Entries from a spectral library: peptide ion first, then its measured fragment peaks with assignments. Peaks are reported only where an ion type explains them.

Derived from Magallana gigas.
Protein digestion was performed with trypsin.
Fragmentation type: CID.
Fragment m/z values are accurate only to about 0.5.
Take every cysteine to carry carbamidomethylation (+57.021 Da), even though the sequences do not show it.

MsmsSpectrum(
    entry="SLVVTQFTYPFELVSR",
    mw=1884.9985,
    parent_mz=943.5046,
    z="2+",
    moz=[399.35, 474.36, 482.28, 500.37, 610.42, 628.41, 744.38, 747.49, 757.44, 775.43, 776.57, 834.54, 847.48, 848.38, 858.48, 876.49, 877.64, 934.21, 1010.50, 1021.45, 1039.54, 1094.57, 1111.52, 1240.60, 1258.63, 1259.66, 1386.70, 1487.71, 1586.83, 1606.82, 1624.81],
    intensity=[44, 55, 53, 61, 53, 71, 43, 36, 81, 112, 37, 84, 999, 56, 134, 181, 60, 169, 624, 299, 164, 36, 527, 71, 565, 41, 189, 228, 58, 41, 41],
    ann=["b(4)", "y(4)", "b(5)-H2O", "b(5)", "b(6)-H2O", "b(6)", "y(12) 2+", "a(7)", "b(7)-H2O", "b(7)", "b(7) isotope", "y(14)-H2O 2+", "y(7)", "y(7) isotope", "b(8)-H2O", "b(8)", "b(8) isotope", "prec-H2O 2+", "y(8)", "b(9)-H2O", "b(9)", "y(9)-NH3", "y(9)", "y(10)-H2O", "y(10)", "y(10) isotope", "y(11)", "y(12)", "y(13)", "b(14)-H2O", "b(14)"]
)
How sure: 0.99